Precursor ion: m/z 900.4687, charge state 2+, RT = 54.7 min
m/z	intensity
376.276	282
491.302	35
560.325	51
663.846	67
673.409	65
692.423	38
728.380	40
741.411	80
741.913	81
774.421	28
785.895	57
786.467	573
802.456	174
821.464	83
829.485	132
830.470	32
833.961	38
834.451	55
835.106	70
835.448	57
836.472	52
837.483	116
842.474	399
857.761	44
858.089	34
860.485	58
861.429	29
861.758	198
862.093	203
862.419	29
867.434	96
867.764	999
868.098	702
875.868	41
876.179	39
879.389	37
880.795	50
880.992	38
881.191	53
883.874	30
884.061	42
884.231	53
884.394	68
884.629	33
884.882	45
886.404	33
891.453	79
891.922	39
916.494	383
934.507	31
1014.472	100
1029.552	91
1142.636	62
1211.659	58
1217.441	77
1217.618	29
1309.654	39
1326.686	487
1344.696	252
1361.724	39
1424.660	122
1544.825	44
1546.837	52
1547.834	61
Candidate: [TMT6plex]-VRVSDNELS[Phospho]DK[TMT6plex]
Posterior probability: 99%
Modifications: a TMT 6/10/11-plex tag on the N-terminus, phosphorylation on S9 and a TMT 6/10/11-plex tag on K11; Elemental formula: C67[13C]8H129N18[15N]2O28P; Precursor mass error: -0.2 ppm; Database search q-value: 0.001; Protein match: Eukaryotic translation initiation factor 3 subunit B (PF3D7_0517700, Q8I3T1); Measured neutral mass: 1798.923 Da; Order taken from the database: V1-D5, N6-E7
Peak assignments: 786.467 b5; 1326.686 b10-H3PO4; 916.494 y6-H3PO4; 376.276 y1; 802.456 y5-H3PO4; 1424.660 b10; 1014.472 y6; 1029.552 b7; 663.846 b10-H3PO4 2+; 673.409 y4-H3PO4; 1142.636 b8; 1211.659 b9-H3PO4; 560.325 y3-H3PO4; 491.302 y2; 1217.618 y9-H3PO4

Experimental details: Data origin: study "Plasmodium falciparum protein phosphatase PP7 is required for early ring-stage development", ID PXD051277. Sample: Plasmodium falciparum 3D7. Experimental condition: strain: 3D7 DiCre PP7-HA:loxP; material: schizonts (saponin-lysed parasite pellet); medium: RPMI 1640 with Albumax II in human erythrocytes; extract: SMOAC phosphopeptide enrichment, basic reversed-phase fractionation; tmt channels: vehicle (DMSO) vs rapamycin-induced PP7 disruption, 5 each; fraction: fraction 4. Peptides were produced with trypsin as the protease. Which instrument and fragmentation? Orbitrap Eclipse and CID.